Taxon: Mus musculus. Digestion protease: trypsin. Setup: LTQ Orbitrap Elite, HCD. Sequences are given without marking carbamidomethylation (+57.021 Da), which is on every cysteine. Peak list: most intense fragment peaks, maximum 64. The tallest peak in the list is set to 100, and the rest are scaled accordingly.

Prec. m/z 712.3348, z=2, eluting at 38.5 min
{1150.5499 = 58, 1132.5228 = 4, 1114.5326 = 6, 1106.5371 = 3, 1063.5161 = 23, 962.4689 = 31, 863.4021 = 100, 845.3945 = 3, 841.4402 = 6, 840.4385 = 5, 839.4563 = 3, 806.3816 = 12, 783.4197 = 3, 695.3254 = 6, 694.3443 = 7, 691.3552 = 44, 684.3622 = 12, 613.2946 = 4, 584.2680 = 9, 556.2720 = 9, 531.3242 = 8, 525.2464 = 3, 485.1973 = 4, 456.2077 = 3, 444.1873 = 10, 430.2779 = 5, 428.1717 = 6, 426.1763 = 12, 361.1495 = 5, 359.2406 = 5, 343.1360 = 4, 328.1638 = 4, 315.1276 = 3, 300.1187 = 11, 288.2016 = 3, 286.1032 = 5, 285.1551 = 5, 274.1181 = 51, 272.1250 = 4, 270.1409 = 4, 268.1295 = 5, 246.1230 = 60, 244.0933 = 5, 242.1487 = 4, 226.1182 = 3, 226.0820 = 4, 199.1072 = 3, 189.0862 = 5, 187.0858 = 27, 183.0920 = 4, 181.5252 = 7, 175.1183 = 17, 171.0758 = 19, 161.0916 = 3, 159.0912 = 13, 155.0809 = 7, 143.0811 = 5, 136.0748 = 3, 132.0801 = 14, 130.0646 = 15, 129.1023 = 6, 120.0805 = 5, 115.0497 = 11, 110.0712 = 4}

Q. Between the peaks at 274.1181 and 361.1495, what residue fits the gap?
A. The observed gap, 87.0314, agrees with the residue mass of serine (S), 87.0320.

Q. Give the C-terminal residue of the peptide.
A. The residue is arginine (R).

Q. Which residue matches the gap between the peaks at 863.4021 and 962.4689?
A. Gap 99.0668: valine (V), residue mass 99.0684.

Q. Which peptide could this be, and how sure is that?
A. SWSTVGN[Deamidated]CTAALR (confidence 0.99)

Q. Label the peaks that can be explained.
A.
- 863.4021: y8
- 246.1230: a2
- 1150.5499: y11
- 274.1181: b2
- 691.3552: y6
- 962.4689: y9
- 1063.5161: y10
- 171.0758: ST-H2O internal
- 175.1183: y1
- 159.0912: Imm-W
- 806.3816: y7
- 444.1873: b4-H2O
- 531.3242: y5
- 430.2779: y4
- 143.0811: AA internal
- 361.1495: b3
- 189.0862: ST internal
- 359.2406: y3
- 272.1250: VGN[Deamidated] internal
- 343.1360: b3-H2O
- 161.0916: ST-CO internal
- 288.2016: y2
- 845.3945: y8-H2O

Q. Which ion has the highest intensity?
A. What appears at m/z 863.4021 is y8, namely the last 8 residues (GNCTAALR), charge 1+.

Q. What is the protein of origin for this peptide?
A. Hemopexin (Hpx, Q91X72), residues 180 to 192.

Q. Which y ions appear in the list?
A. y1, y2, y3, y4, y5, y6, y7, y8, y9, y10 and y11.